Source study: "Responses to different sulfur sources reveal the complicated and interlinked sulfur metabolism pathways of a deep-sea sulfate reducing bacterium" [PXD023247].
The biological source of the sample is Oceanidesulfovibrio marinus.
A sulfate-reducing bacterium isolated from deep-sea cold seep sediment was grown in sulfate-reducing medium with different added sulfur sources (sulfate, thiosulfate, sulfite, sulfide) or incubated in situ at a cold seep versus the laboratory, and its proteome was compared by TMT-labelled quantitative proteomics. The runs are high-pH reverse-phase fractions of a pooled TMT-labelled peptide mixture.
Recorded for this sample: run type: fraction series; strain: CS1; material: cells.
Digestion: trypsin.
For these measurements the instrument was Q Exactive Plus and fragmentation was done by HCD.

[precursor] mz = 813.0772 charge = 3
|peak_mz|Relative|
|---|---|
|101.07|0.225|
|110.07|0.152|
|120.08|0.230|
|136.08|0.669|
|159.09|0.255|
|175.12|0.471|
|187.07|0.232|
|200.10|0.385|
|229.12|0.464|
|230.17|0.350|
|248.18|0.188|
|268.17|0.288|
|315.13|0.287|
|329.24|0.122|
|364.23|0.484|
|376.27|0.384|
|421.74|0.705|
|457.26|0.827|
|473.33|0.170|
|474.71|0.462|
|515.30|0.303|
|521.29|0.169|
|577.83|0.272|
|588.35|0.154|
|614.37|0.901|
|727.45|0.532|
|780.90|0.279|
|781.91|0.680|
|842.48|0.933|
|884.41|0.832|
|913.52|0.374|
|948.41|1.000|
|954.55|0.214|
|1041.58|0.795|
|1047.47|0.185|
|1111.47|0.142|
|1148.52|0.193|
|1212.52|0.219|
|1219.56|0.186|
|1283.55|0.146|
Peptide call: [TMT6plex]-AVDVLDAQIATYPEGDM[Oxidation]VER (confidence 0.98)
Modifications: a TMT 6/10/11-plex tag on the N-terminus and oxidation on M17
Elemental formula: C102[13C]4H170N25[15N]O37S
Calculated mass: 2436.2045 Da
Protein match: N-acetylmuramoyl-L-alanine amidase (DQK91_03325, A0A6P1ZKT7)
Location: 147-166
Precursor neutral mass: 2436.210 Da
Fragment matches: 175.12 [y1] | 948.41 [y8] | 474.71 [y8^2] | 1111.47 [y9] | 1212.52 [y10] | 1283.55 [y11] | 515.30 [b3] | 614.37 [b4] | 727.45 [b5] | 842.48 [b6] | 913.52 [b7] | 1041.58 [b8] | 884.41 [y8-CH4SO] | 1047.47 [y9-CH4SO] | 1148.52 [y10-CH4SO] | 1219.56 [y11-CH4SO] | 187.07 [int(DA)] | 200.10 [int(AQ)] | 229.12 [int(LD)] | 315.13 [int(DAQ)] | 101.07 [imm. Q] | 136.08 [imm. Y] | 230.17 [intact tag]